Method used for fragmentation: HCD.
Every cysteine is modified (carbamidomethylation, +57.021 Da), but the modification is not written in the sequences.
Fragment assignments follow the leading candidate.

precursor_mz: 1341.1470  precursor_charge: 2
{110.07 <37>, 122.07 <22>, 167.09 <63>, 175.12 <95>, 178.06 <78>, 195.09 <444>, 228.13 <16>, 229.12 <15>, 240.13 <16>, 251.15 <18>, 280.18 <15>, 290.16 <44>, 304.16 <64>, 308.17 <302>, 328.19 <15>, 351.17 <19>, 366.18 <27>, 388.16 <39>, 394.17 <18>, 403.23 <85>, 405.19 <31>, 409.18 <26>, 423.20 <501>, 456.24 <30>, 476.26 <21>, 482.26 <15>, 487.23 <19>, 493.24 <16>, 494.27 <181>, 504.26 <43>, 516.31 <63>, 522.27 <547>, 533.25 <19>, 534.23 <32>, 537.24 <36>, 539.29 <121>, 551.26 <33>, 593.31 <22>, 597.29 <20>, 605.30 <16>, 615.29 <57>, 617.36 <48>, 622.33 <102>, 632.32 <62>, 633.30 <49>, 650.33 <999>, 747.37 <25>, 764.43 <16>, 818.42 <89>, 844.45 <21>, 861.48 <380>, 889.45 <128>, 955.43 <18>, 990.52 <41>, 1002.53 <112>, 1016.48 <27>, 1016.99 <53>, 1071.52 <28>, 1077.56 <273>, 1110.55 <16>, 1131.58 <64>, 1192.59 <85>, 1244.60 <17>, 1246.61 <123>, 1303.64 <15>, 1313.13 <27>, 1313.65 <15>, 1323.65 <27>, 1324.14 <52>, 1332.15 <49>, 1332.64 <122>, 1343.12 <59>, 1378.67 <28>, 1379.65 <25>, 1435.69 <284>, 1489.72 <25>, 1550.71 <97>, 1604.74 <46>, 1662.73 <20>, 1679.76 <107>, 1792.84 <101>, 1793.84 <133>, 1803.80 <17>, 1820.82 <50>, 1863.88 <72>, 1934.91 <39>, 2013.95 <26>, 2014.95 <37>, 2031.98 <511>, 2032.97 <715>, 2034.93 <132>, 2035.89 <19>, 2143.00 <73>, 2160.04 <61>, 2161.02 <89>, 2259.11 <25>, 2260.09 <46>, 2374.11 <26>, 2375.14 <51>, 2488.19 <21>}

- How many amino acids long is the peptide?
  Residues: 24.

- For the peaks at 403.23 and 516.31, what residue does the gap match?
  Gap 113.08: leucine or isoleucine (L/I), residue mass 113.08.

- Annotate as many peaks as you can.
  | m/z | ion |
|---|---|
| 175.12 | y1 |
| 304.16 | y2 |
| 403.23 | y3 |
| 516.31 | y4 |
| 617.36 | y5 |
| 764.43 | y6 |
| 861.48 | y7 |
| 990.52 | y8 |
| 1077.56 | y9 |
| 1192.59 | y10 |
| 1378.67 | y11 |
| 1435.69 | y12 |
| 1550.71 | y13 |
| 1679.76 | y14 |
| 1792.84 | y15 |
| 1863.88 | y16 |
| 1934.91 | y17 |
| 2031.98 | y18 |
| 1016.48 | y18(2+) |
| 2160.04 | y19 |
| 2259.11 | y20 |
| 2374.11 | y21 |
| 195.09 | b2 |
| 308.17 | b3 |
| 423.20 | b4 |
| 522.27 | b5 |
| 650.33 | b6 |
| 747.37 | b7 |
| 818.42 | b8 |
| 889.45 | b9 |
| 1002.53 | b10 |
| 1131.58 | b11 |
| 1246.61 | b12 |
| 1303.64 | b13 |
| 1489.72 | b14 |
| 1604.74 | b15 |
| 1820.82 | b17 |
| 844.45 | y7-NH3 |
| 1662.73 | y14-NH3 |
| 2013.95 | y18-H2O |
| 2014.95 | y18-NH3 |
| 2143.00 | y19-NH3 |
| 1071.52 | y19-H2O(2+) |
| 290.16 | b3-H2O |
| 405.19 | b4-H2O |
| 504.26 | b5-H2O |
| 632.32 | b6-H2O |
| 633.30 | b6-NH3 |
| 615.29 | b12-NH3(2+) |
| 1803.80 | b17-NH3 |
| 167.09 | a2 |
| 280.18 | a3 |
| 494.27 | a5 |
| 622.33 | a6 |
| 1332.64 | precursor-NH3(2+) |
| 228.13 | VQ internal |
| 229.12 | LD internal |
| 240.13 | PAA internal |
| 251.15 | HL internal |
| 328.19 | LDV internal |
| 366.18 | HLD internal |
| 456.24 | LDVQ internal |
| 482.26 | PAALE internal |
| 597.29 | PAALED internal |
| 110.07 | imm H |
| 1016.99 | y18(2+)+i |
| 1793.84 | y15+i |
| 2161.02 | y19+i |
| 2260.09 | y20+i |

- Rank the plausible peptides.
  1) GHLDVQPAALEDGWDSEPFTLVER, confident, 99%